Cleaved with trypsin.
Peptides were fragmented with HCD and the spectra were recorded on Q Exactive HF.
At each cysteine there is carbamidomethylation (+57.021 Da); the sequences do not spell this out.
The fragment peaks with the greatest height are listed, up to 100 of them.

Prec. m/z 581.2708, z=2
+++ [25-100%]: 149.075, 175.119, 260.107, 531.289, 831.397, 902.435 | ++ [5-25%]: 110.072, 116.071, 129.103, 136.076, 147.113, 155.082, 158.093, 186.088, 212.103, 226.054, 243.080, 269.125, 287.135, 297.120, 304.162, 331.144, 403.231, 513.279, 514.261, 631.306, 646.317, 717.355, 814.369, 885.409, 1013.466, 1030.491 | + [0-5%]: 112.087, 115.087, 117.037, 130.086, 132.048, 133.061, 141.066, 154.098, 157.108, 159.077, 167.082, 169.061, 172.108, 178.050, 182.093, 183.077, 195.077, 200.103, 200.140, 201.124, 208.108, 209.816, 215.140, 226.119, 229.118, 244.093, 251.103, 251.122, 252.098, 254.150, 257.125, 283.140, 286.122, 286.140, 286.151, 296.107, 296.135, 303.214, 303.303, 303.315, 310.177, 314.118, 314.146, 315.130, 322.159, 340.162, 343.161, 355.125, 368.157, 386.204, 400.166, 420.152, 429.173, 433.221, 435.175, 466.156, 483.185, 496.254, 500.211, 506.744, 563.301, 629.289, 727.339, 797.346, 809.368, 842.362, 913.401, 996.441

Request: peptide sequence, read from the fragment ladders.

Neutral precursor mass: 1160.527 Da, from m/z 581.2708 at charge 2+.

The y ladder begins at 19.018 (water plus a proton) and is read from the C-terminus:
y1 175.119: +156.101 = R
y2 304.162: +129.043 = E
y3 403.231: +99.069 = V
y4 531.289: +128.058 = Q
y5 646.317: +115.028 = D
y6 717.355: +71.038 = A
y7 831.397: +114.042 = N
y8 902.435: +71.038 = A
y9 1030.491: +128.056 = Q
Last y ion to MH+: 131.04 = M

b series, N-terminal residue first, counted from a proton (1.007):
b2 260.107: +259.100 = a gap consistent with C(+57.02) + V, or M + Q
b3 331.144: +71.037 = A

Match = MQANADQVER, mass (calc.) = 1160.524 Da.

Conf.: confident
Peak labels: 112.087 -> Imm-R-NH3 | 157.108 -> y1-H2O | 158.093 -> y1-NH3 | 172.108 -> int(QA-CO) | 175.119 -> y1 | 186.088 -> int(AN) | 200.103 -> int(QA) | 201.124 -> int(VE-CO) | 229.118 -> int(VE) | 243.080 -> b2-NH3 | 244.093 -> int(DQ) | 257.125 -> int(ANA) | 260.107 -> b2 | 286.151 -> y2-H2O | 287.135 -> y2-NH3 | 304.162 -> y2 | 314.118 -> b3-NH3 | 314.146 -> int(QAN) | 315.130 -> int(ADQ) | 331.144 -> b3 | 343.161 -> int(DQV) | 386.204 -> y3-NH3 | 403.231 -> y3 | 429.173 -> int(NADQ) | 506.744 -> y9-H2O 2+ | 513.279 -> y4-H2O | 514.261 -> y4-NH3 | 531.289 -> y4 | 629.289 -> y5-NH3 | 646.317 -> y5 | 717.355 -> y6 | 814.369 -> y7-NH3 | 831.397 -> y7 | 885.409 -> y8-NH3 | 902.435 -> y8 | 1013.466 -> y9-NH3 | 1030.491 -> y9